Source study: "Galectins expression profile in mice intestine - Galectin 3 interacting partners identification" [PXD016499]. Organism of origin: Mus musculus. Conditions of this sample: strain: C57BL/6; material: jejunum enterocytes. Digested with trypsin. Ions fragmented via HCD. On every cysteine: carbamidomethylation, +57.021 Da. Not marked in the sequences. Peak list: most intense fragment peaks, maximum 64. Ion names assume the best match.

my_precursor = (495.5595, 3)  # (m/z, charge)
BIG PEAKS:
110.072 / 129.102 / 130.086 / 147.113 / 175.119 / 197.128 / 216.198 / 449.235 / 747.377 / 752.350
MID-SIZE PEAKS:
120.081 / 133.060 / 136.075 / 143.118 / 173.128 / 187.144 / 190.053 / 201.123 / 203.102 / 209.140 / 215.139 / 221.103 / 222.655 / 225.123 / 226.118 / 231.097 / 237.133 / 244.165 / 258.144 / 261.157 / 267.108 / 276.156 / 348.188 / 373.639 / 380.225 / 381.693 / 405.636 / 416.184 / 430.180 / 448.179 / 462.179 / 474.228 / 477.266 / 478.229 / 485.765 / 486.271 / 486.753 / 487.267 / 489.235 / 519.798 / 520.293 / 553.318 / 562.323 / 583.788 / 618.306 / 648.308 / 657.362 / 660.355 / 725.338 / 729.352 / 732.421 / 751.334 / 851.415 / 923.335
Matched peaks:
y1-H2O: 129.102
y1: 147.113
Imm-H: 110.072
y4: 449.235
y1-NH3: 130.086
b6(2+): 405.636
b1: 190.053
y5: 562.323
b7(2+): 462.179
y3: 348.188
y2: 261.157
precursor-CH4SO(3+): 474.228
b7: 923.335
y4(2+): 225.123
y11(2+): 648.308
y10(2+): 583.788
y7: 732.421
Likeliest peptide: [+42.0106]-M[+15.9949]EHHCGLITSNK - 0.99
Elemental formula: C60H97N19O21S2 | Calculated mass: 1483.6548 Da | Backbone bonds with an ion: 9 of 11